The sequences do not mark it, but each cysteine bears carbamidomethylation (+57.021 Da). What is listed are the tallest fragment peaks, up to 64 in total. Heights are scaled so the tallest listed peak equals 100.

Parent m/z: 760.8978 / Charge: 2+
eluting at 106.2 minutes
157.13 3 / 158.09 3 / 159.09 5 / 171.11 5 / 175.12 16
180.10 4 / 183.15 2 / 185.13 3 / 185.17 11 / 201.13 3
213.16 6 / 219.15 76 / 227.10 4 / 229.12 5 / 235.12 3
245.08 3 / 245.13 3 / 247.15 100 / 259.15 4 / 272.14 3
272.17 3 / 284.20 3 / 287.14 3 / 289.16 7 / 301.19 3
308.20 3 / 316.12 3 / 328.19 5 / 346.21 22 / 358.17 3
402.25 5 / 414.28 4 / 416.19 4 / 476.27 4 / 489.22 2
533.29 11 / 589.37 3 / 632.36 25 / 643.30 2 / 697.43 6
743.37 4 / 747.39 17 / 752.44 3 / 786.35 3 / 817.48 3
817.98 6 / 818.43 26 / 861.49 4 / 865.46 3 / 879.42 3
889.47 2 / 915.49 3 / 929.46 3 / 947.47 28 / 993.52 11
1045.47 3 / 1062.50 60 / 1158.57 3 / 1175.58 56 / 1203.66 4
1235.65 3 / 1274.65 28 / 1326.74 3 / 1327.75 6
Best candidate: VFVLDEADVMINR (99%)
PTMs: none | Elemental formula: C67H109N17O21S | Error: +7.0 ppm | Backbone bonds with an ion: 11 of 12 | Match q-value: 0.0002 | Neutral mass: 1519.781 Da
Fragment matches:
y1-17: 158.09
y1: 175.12
internal VL-28: 185.17
internal LD-28: 201.13
internal VL: 213.16
a2: 219.15
internal LD: 229.12
internal DE: 245.08
b2: 247.15
y2-17: 272.14
y2: 289.16
internal DEA: 316.12
internal VLD: 328.19
b3: 346.21
internal LDE: 358.17
y3: 402.25
y4: 533.29
y5: 632.36
y6: 747.39
y7: 818.43
y8-18: 929.46
y8: 947.47
y9-17: 1045.47
y9: 1062.50
y10: 1175.58
y11: 1274.65

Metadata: Origin (species): Bombyx mori. Sample conditions: material: whole animal; time: egg, freshly laid (white); stage: egg. Proteolysis: trypsin. Spectra from Orbitrap Exploris 480, fragmentation method HCD.